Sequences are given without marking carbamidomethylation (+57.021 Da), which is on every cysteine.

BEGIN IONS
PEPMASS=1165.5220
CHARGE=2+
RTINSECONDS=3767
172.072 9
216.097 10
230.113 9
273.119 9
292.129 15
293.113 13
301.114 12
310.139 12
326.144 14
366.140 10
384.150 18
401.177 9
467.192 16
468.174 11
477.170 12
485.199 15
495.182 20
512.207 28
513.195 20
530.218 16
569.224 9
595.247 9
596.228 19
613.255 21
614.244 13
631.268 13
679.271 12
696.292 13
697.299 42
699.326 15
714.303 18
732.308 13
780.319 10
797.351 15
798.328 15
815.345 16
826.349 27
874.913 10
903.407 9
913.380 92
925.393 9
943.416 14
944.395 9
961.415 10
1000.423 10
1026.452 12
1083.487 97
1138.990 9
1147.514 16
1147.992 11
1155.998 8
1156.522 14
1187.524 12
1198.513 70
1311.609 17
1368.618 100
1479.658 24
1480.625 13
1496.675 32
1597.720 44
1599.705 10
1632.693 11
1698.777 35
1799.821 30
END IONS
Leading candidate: AGTDGETTTQGLDGLSERCAQY
How sure: 0.90
Mods: only the fixed ones
Chemical formula: C93H148N28O40S
Explained intensity: 53%
Cleavages seen: 12 of 21
Residues the ladder does not order: A1-T3, D4-E6, G14-L15, E17-A20, Q21-Y22
Fragment matches: b3 (230.113); y2-18 (292.129); y2-17 (293.113); y2 (310.139); b5-18 (384.150); b6-18 (513.195); b7-18 (614.244); y6 (826.349); y7 (913.380); b10-18 (944.395); y9 (1083.487); y10 (1198.513); y11 (1311.609); y12 (1368.618); y13-17 (1479.658); y13 (1496.675); y14 (1597.720); y15 (1698.777); y16 (1799.821)

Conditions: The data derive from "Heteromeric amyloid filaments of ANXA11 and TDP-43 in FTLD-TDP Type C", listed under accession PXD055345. The sample under study is from Homo sapiens. Conditions of this sample: material: prefrontal cortex, sarkosyl-insoluble filament extract; clinical group: FTLD-TDP type C; extract: sarkosyl-insoluble, chymotrypsin digest; fraction: 1. Digestion enzyme: chymotrypsin. MS2 spectra: HCD, acquired on Q Exactive Plus.